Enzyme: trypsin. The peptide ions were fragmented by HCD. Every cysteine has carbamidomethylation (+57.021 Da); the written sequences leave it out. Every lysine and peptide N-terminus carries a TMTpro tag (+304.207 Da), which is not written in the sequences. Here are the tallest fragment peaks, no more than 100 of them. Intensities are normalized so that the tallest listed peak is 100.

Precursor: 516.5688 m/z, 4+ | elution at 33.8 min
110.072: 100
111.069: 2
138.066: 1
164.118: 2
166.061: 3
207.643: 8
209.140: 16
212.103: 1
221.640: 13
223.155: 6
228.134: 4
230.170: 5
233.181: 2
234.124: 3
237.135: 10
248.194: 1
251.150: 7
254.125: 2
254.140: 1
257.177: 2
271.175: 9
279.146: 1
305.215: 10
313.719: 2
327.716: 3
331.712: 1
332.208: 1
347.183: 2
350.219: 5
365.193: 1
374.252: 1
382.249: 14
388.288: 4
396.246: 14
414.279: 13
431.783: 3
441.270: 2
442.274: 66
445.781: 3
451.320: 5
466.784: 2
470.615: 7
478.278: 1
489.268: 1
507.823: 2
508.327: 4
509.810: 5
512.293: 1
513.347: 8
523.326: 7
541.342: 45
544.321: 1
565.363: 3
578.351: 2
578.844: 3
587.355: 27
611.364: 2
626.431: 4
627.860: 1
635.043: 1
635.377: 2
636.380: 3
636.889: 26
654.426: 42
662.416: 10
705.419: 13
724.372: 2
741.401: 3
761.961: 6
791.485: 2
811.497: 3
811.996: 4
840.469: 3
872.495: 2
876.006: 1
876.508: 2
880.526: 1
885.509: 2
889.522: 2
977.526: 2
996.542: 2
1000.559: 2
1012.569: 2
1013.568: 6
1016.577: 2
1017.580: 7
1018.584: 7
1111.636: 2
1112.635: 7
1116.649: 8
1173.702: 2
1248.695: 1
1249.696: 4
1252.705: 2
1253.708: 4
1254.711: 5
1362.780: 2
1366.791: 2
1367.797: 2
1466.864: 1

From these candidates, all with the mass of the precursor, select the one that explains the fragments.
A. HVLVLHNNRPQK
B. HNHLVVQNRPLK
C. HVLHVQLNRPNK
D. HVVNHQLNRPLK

C. Count the b and y ions that match: 11 for A, 5 for B, 23 for C and 7 for D.

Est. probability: 99%
Labelled peaks: imm H at 110.07, int(HV-CO) at 209.14, int(PN) at 212.10, b1 2+ at 221.64, int(LH-CO) at 223.16, int(VQ) at 228.13, int(HV) at 237.14, int(LH) at 251.15, b2 2+ at 271.18, intact tag at 305.22, b3 2+ at 327.72, y3 2+ at 331.71, int(VLH) at 350.22, int(HVQ) at 365.19, b4 2+ at 396.25, a1 at 414.28, b1 at 442.27, b5 2+ at 445.78, y1 at 451.32, y5 2+ at 466.78, y9 3+ at 470.62, int(LHVQ) at 478.28, b6 2+ at 509.81, int(QLNR) at 512.29, a2 at 513.35, y6 2+ at 523.33, b2 at 541.34, y2 at 565.36, y7-NH3 2+ at 578.84, y7 2+ at 587.36, a3 at 626.43, y8 2+ at 636.89, b3 at 654.43, y3 at 662.42, y9 2+ at 705.42, y10 2+ at 761.96, b4 at 791.49, y11 2+ at 811.50, y11 2+ 13C at 812.00, y7 at 1173.70